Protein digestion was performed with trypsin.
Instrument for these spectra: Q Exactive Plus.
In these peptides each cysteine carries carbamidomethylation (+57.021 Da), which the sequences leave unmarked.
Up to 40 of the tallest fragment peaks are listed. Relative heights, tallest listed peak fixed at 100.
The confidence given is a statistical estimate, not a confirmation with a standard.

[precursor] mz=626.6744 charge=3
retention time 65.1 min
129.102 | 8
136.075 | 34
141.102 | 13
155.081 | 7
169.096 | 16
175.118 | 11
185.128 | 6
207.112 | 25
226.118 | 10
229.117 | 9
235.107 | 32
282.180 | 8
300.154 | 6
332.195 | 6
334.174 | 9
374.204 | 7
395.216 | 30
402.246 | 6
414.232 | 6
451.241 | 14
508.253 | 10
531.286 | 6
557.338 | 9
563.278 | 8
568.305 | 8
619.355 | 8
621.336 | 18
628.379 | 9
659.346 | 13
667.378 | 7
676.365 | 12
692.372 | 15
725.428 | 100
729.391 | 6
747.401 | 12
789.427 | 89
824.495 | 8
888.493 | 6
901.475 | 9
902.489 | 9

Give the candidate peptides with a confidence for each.
YAVASALAATAVPALVM(ox)SR (very strong)

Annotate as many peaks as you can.
Imm-Y at 136.08, int(PA-CO) at 141.10, int(PA) at 169.10, y1 at 175.12, int(AL) at 185.13, a2 at 207.11, b2 at 235.11, int(PAL) at 282.18, b3 at 334.17, y7^2 at 395.22, y4 at 508.25, y5-CH4SO at 557.34, b6 at 563.28, y5 at 621.34, y6-CH4SO at 628.38, b7 at 676.37, y6 at 692.37, y7-CH4SO at 725.43, b8-H2O at 729.39, b8 at 747.40, y7 at 789.43, y8-CH4SO at 824.50, y8 at 888.49, b10-H2O at 901.48

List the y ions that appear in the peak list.
y1, y4, y5, y6, y7 and y8.

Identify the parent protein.
Large ribosomal subunit protein uL4 C-terminal domain-containing protein (PHATRDRAFT_51018, B7G1Y6), residues 145 to 163 (not unique: other genes encoding it, 1).

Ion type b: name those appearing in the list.
b2, b3, b6, b7 and b8.